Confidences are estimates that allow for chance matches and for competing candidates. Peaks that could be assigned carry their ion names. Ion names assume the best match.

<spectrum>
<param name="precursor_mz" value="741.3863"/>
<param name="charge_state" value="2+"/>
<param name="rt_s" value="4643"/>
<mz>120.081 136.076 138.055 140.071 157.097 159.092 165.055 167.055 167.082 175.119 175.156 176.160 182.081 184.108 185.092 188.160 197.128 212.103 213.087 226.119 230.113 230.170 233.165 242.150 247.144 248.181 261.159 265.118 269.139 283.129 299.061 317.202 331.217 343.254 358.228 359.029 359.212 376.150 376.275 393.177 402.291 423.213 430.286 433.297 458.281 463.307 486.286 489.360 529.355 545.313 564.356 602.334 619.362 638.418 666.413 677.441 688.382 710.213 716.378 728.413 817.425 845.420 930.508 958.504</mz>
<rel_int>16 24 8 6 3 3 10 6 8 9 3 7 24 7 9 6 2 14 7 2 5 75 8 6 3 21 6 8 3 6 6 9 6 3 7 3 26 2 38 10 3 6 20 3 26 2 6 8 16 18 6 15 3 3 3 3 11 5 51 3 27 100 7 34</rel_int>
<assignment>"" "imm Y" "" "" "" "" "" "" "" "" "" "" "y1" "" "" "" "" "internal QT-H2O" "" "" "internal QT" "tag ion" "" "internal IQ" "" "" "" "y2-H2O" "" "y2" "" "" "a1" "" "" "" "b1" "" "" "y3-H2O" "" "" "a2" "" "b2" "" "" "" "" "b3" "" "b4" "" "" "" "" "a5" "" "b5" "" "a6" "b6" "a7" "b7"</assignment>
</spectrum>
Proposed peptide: [TMT6plex]-EVSGNELIQTY
Posterior probability: 99%
Also possible: -
Chemical formula: C62[13C]4H105N14[15N]O23
Monoisotopic mass: 1480.7612 Da
Precursor mass error: -2.1 ppm
Share of listed intensity explained: 64%
Cleavages seen: 9 of 10
From protein: Fatty acid-binding protein, intestinal (Fabp2, P55050)
Location: 108-118
Species: Mus musculus

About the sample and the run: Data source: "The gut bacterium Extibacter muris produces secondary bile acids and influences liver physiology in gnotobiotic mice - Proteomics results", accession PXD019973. The sample derives from Mus musculus. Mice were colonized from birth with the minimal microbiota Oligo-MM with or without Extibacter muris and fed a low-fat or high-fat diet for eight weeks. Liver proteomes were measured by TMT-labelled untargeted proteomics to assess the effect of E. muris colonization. Sample details: material: liver. Enzymatic digestion was performed using trypsin. The instrument was Q Exactive HF.